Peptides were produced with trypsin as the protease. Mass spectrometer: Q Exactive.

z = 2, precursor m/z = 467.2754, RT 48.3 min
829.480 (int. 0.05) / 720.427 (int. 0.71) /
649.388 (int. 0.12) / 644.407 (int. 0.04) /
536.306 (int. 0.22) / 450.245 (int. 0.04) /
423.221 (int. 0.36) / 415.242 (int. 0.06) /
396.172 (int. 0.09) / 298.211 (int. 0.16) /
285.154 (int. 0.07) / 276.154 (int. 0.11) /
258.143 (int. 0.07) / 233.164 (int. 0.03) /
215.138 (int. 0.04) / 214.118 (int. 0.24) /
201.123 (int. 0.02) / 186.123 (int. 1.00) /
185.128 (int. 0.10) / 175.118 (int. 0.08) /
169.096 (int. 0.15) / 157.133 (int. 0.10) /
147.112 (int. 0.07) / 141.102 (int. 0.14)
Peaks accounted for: y1 +K 147.112 | y2 +E 276.154 | y3 +F 423.221 | y4 +L 536.306 | y5 +L 649.388 | y6 +A 720.427 | b2 +NV 214.118 | b3 +A 285.154 | y2-H2O 258.143 | a2 186.123 | int. AL-CO 157.133 | int. AL 185.128 | int. ALL 298.211
Sequence: NVALLFEK
Estimated confidence: 0.99
Chemical formula: C44H72N10O12
Theoretical neutral mass: 932.5331 Da
Precursor mass error: +3.3 ppm
Explained intensity: 82%
Bond coverage: 6 of 7
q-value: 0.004
Measured neutral mass: 932.536 Da